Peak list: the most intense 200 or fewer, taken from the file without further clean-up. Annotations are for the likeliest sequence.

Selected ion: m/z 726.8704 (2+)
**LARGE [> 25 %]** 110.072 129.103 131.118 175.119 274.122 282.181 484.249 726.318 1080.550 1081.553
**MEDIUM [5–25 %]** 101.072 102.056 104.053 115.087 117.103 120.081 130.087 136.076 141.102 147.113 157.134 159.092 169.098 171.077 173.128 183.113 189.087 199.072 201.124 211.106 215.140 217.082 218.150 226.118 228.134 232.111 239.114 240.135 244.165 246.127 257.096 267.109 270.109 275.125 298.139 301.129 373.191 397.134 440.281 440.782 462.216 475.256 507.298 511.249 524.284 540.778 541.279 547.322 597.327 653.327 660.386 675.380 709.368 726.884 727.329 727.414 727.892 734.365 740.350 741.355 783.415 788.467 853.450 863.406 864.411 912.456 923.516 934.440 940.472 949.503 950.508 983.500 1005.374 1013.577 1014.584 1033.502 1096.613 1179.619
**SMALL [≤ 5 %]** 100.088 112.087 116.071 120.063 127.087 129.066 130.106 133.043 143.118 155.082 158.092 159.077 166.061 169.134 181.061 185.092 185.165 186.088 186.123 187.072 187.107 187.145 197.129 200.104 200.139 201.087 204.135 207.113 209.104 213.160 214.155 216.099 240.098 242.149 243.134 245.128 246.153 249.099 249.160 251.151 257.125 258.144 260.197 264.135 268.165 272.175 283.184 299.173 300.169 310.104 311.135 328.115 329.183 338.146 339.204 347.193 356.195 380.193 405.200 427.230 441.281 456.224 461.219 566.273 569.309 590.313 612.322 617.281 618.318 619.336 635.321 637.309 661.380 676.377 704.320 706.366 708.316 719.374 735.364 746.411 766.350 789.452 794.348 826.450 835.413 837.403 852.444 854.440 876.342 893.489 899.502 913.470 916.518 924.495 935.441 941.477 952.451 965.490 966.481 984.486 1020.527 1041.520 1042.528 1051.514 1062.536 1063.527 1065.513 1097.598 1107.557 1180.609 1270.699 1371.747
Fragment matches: y1 +K = 147.113, y2 +A = 218.150, y3 +E = 347.193, y4 +H = 484.249, y6 +WI = 783.415, y7 +E = 912.456, y8 +A = 983.500, y9 +P = 1080.550, y9++ = 540.778, y10 +V = 1179.619, y10++ = 590.313, b2 +LC[Carbamidomethyl] = 274.122, b3 +V = 373.191, y1-H2O = 129.103, y1-NH3 = 130.087, y2-H2O = 200.139, y2-NH3 = 201.124, y3-H2O = 329.183, y8-H2O = 965.490, y9-H2O = 1062.536, y9-NH3 = 1063.527, a2 = 246.127, int VPA = 268.165, int PAE = 298.139, int HEA = 338.146, int IHE = 380.193, int EWIH = 566.273, int PAEWIH = 734.365, immonium E = 102.056, immonium H = 110.072, immonium C(cam) = 133.043, immonium W = 159.092, y1-H2O iso1 = 130.106, b2 iso1 = 275.125, y9++ iso1 = 541.279, int PAEWIH iso1 = 735.364, y9 iso1 = 1081.553
ID: LC[Carbamidomethyl]VPAEWIHEAK, near certain
Calculated mass: 1451.7231 Da
Precursor mass error: +2.2 ppm
Cleavages seen: 9 of 11
From protein: Nuclear pore complex protein Nup98-Nup96 (Nup98, Q6PFD9)
Protein positions: 1608-1619
Organism: Mus musculus

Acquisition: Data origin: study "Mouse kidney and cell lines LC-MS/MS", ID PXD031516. The biological material was derived from Mus musculus. The sample: genotype: wild type. The protease here was trypsin. The peptide ions were fragmented by HCD.